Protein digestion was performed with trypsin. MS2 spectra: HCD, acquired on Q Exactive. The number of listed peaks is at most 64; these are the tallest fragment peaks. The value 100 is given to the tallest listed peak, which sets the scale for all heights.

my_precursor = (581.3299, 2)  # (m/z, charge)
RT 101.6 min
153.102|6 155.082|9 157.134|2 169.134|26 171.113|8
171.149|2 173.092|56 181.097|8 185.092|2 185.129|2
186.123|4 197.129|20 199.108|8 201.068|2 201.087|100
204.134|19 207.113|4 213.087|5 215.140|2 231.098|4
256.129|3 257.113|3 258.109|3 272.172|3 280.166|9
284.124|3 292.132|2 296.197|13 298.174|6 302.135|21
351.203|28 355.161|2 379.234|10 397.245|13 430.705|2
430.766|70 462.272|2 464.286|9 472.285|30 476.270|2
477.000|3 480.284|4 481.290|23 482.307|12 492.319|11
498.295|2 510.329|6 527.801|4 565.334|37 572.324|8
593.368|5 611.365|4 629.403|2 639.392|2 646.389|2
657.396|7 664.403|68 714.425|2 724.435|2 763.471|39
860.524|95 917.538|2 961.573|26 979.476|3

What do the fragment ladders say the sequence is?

Precursor record: m/z 581.3299 | charge 2+ | neutral mass 1160.645 Da.

Take water plus a proton (19.018) as the start and read the y series from the C-terminus:
y2 204.134: +185.116 = a mass that would fit G + K
y3 351.203: +147.069 = F
y4 464.286: +113.083 = L/I
y5 565.334: +101.048 = T
y6 664.403: +99.069 = V
y7 763.471: +99.068 = V
y8 860.524: +97.053 = P
y9 961.573: +101.049 = T
From the final y ion to the whole peptide (MH+): 200.08 = a mass that would fit A + E

b series | from N-terminus | start H+ (1.007):
b2 201.087: +200.080 = a mass that would fit A + E
b3 302.135: +101.048 = T

Partial sequence: <gap 200.080>TPVVTLF<gap 185.116>. Leu and Ile weigh the same, so both are written L.

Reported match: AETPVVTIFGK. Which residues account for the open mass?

- AE: calculated 200.080, observed 200.080
- GK: calculated 185.116, observed 185.116
Total: 1160.644 Da calculated, 1160.645 Da from the precursor.

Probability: 0.99
Annotated peaks: 204.134 y(2); 351.203 y(3); 464.286 y(4); 565.334 y(5); 664.403 y(6); 763.471 y(7); 860.524 y(8); 430.766 y(8)^2; 961.573 y(9); 481.290 y(9)^2; 201.087 b(2); 302.135 b(3); 186.123 y(2)-18; 646.389 y(6)-18; 472.285 y(9)-18^2; 284.124 b(3)-18; 173.092 a(2); 572.324 p-18^2; 169.134 int. PV-28; 171.113 int. TP-28; 181.097 int. TP-18; 197.129 int. PV; 199.108 int. TP; 213.087 int. ET-18; 215.140 int. TI; 231.098 int. ET; 280.166 int. TPV-18; 296.197 int. PVV; 298.174 int. TPV; 397.245 int. TPVV; 510.329 int. PVVTI; 657.396 int. PVVTIF